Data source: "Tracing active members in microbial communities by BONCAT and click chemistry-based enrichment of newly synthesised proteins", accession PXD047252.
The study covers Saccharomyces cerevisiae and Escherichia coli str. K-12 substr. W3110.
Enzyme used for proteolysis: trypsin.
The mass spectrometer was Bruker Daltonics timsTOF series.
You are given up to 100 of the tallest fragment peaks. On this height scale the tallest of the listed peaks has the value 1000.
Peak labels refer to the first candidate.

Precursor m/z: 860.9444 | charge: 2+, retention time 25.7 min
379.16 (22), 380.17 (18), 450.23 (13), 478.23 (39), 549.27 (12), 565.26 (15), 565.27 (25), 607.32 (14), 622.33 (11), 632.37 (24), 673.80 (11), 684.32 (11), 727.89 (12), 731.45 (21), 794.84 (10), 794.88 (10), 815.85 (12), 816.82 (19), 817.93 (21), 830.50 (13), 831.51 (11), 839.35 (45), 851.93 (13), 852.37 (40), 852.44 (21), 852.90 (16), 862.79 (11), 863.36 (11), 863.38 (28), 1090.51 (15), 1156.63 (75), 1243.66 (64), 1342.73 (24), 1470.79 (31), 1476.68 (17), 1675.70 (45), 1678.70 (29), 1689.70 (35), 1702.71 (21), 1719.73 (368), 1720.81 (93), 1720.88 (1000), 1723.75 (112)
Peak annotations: 379.16 b3+; 450.23 a4+; 478.23 b4+; 565.26 b5+; 622.33 y11++; 632.37 y5+; 731.45 y6+; 830.50 y7+; 851.93 p-H2O++; 852.44 p-NH3++; 1156.63 y10+; 1243.66 y11+; 1342.73 y12+; 1470.79 y13+; 1720.88 p+
What it could be:
#1 SYQVSPNDVVSIREK, 99%
PTMs: none | Formula: C74H121N21O26 | Calculated mass: 1719.8792 Da | Matched intensity: 56% | Backbone bonds with an ion: 7 of 14 | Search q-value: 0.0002 | Protein: Small ribosomal subunit protein uS4 (rpsD, P0A7W0) | Precursor neutral mass: 1719.874 Da | Cleavage: one end was not made by the enzyme